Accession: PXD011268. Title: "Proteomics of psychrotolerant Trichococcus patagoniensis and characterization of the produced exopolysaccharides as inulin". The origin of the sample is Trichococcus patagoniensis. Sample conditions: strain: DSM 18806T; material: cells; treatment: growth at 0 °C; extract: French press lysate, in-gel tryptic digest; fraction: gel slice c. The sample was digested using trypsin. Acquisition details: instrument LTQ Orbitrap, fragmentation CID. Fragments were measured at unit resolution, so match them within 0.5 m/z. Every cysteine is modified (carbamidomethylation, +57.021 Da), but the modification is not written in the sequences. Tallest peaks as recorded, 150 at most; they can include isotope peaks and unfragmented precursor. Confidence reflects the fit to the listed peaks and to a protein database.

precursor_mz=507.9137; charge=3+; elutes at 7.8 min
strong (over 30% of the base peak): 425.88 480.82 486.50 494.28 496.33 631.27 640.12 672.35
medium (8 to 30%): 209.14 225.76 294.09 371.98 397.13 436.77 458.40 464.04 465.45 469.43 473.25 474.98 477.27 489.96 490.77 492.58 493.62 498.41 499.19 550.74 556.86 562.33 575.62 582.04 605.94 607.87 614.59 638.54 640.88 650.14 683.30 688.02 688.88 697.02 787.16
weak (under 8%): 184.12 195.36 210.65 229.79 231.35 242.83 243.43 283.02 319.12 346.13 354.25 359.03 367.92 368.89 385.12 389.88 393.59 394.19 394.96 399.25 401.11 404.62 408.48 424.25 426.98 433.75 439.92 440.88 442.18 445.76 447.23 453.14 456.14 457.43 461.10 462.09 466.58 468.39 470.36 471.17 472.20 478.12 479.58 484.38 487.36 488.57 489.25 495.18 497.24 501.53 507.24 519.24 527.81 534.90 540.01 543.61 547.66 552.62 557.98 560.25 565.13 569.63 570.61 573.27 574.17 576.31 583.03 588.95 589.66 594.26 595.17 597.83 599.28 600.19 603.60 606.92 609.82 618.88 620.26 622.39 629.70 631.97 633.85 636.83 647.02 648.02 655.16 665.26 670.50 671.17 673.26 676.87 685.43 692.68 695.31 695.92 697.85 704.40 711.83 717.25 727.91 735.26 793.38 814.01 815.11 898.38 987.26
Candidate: NKENADDKIAEM[Oxidation]K [0.99]
Chemical formula: C61H104N18O25S | Calculated mass: 1520.7141 Da | Error: +3.4 ppm | Explained intensity: 31% | Protein match: Serine--tRNA ligase (serS, A0A2T5IIC9) | Position in protein: 65-77 | Species: Trichococcus patagoniensis | Measured neutral mass: 1520.719 Da
Assignments: 294.09 y2, 425.88 y7²⁺, 458.40 b8²⁺, 477.27 y4-NH3, 478.12 y4-NH3 isotope, 486.50 b4, 487.36 b4 isotope, 494.28 y4, 495.18 y4 isotope, 550.74 b10²⁺, 605.94 b11-H2O²⁺, 640.12 y11²⁺, 672.35 b6, 673.26 b6 isotope